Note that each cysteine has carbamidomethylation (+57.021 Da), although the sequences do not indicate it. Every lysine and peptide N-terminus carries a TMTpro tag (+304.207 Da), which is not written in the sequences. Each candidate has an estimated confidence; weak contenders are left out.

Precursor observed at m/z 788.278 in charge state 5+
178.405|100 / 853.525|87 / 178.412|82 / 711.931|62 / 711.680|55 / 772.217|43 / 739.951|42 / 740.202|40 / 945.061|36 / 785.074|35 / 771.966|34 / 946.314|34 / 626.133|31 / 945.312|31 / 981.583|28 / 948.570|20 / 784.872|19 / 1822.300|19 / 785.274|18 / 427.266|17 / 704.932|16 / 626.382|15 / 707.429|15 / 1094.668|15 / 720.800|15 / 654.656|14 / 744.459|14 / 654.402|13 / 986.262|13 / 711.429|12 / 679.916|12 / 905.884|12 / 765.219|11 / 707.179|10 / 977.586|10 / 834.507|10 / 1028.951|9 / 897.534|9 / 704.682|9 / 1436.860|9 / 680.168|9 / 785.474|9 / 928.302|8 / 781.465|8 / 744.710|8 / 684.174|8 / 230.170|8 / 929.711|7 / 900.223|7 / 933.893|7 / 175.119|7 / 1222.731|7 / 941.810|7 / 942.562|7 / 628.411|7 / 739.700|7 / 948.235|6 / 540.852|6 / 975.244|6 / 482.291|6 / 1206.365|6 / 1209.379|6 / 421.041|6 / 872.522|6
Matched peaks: 175.119 = y1 | 628.411 = y5 | 853.525 = y7 | 427.266 = y7²⁺ | 981.583 = y8 | 1094.668 = y9 | 1222.731 = y10 | 1436.860 = y12 | 720.800 = b9³⁺ | 834.507 = b12³⁺ | 905.884 = b14³⁺ | 948.570 = b15³⁺ | 986.262 = b16³⁺ | 1028.951 = b17³⁺ | 784.872 = prec-NH3⁵⁺ | 785.074 = prec-NH3⁵⁺ iso1 | 785.274 = prec-NH3⁵⁺ iso2 | 785.474 = prec-NH3⁵⁺ iso3
Assignment: SKGTAEKLKPEDITQIQPQQLVLR, 90%
Mods: only the fixed ones
Monoisotopic mass: 3936.3518 Da
Share of listed intensity explained: 27%
Backbone bonds with an ion: 8 of 23
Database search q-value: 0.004
Neutral mass: 3936.354 Da
Order not shown by the fragments: S1-K9, P10-D12, I13-T14, P18-Q19, Q20-L23

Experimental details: organism=Homo sapiens. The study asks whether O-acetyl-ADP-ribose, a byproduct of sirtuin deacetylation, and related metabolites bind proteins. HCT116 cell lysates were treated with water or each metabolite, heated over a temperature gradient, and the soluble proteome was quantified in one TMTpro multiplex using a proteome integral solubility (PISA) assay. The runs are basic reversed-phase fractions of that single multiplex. The sample: strain: HCT116; material: cell lysate; extract: soluble fraction after 48-58 °C heat gradient; multiplexed treatments: water control, O-acetyl-ADP-ribose, ADP-ribose, nicotinamide, NAD, AMP (1 mM each). Proteolytic enzyme: trypsin. Peptides were fragmented with HCD and the spectra were recorded on Orbitrap Fusion Lumos.